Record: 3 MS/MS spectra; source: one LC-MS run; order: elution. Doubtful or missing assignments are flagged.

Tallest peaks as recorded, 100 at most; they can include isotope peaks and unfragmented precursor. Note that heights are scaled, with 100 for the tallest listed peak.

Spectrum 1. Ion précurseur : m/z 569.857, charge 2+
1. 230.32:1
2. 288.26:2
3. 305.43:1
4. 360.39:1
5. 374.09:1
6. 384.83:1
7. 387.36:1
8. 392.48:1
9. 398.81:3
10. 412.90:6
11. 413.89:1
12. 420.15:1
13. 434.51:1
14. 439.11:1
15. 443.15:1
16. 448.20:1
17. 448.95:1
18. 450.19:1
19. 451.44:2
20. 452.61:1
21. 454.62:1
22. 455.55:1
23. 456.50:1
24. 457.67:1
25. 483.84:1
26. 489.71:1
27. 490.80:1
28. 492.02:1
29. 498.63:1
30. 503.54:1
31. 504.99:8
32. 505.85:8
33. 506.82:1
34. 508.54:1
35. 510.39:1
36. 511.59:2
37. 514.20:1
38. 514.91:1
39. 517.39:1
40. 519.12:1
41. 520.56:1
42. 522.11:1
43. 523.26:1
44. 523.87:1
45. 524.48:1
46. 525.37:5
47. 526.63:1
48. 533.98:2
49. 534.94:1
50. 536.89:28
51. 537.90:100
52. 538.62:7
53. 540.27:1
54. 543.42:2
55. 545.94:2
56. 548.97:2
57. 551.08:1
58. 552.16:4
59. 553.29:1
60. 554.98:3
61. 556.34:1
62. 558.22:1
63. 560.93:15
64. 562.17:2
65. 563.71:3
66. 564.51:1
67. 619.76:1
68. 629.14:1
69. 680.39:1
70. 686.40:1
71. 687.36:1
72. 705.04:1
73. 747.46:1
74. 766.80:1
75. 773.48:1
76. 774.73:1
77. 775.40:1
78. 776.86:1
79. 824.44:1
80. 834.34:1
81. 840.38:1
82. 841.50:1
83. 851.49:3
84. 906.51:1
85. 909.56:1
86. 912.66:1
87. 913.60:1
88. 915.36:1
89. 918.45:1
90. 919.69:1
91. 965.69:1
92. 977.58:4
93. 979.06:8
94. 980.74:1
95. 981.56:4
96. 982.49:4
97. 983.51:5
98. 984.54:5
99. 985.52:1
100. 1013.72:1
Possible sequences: unknown
Precursor neutral mass: 1137.699 Da

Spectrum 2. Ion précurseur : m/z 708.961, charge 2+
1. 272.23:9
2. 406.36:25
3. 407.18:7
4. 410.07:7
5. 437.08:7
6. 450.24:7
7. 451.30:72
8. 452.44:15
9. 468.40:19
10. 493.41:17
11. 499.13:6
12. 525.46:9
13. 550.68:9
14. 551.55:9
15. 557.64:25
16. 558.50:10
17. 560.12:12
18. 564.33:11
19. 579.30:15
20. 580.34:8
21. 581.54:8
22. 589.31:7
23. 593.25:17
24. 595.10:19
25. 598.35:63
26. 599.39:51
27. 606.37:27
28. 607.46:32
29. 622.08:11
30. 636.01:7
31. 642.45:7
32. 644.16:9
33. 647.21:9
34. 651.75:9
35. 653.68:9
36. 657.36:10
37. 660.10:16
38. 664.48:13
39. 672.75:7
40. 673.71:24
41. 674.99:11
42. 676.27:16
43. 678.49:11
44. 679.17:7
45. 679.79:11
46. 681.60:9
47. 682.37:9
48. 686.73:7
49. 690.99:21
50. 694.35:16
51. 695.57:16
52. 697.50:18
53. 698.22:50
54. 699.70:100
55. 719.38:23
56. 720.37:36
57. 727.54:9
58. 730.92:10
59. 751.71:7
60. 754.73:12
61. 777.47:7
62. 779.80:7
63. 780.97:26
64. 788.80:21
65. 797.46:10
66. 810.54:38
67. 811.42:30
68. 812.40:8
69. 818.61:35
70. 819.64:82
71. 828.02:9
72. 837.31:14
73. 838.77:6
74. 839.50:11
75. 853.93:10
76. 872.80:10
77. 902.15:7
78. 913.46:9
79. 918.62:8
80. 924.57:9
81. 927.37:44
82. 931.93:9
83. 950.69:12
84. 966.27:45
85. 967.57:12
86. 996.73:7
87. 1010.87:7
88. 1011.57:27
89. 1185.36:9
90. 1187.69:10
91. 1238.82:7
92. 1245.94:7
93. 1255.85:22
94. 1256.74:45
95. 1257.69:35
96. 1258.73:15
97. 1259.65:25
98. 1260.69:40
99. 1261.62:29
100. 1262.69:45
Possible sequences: unknown
Precursor neutral mass: 1415.907 Da

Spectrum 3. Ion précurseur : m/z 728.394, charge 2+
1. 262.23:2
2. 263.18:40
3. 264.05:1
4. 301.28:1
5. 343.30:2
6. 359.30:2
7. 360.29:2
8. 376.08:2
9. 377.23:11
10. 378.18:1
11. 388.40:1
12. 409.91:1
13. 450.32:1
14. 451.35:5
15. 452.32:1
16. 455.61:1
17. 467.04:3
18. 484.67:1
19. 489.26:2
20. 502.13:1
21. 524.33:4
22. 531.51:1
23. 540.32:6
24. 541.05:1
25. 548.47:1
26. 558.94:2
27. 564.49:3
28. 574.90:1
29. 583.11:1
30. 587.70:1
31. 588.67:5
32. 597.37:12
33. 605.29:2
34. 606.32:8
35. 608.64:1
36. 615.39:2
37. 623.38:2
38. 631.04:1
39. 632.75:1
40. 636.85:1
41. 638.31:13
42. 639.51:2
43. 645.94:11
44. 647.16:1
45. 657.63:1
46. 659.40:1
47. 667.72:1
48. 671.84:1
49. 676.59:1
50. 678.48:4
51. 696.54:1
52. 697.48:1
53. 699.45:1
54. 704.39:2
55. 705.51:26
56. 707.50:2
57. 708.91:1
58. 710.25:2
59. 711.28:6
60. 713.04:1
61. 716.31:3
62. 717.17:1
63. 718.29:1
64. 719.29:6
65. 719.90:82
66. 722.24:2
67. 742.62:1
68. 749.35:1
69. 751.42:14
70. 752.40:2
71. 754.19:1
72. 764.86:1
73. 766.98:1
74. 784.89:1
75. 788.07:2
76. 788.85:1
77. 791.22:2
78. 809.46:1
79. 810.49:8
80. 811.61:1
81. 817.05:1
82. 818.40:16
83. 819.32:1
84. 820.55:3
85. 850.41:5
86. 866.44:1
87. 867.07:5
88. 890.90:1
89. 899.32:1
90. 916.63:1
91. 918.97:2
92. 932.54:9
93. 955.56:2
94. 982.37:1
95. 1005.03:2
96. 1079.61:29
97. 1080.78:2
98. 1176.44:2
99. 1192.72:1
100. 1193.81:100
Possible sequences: not identified
Precursor neutral mass: 1454.773 Da

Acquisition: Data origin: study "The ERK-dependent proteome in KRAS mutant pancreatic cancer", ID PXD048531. The specimen is from Homo sapiens. Protein digestion was performed with trypsin. Fragment spectra were generated by CID and measured on Orbitrap Fusion Lumos. Fragment m/z values are accurate only to about 0.5.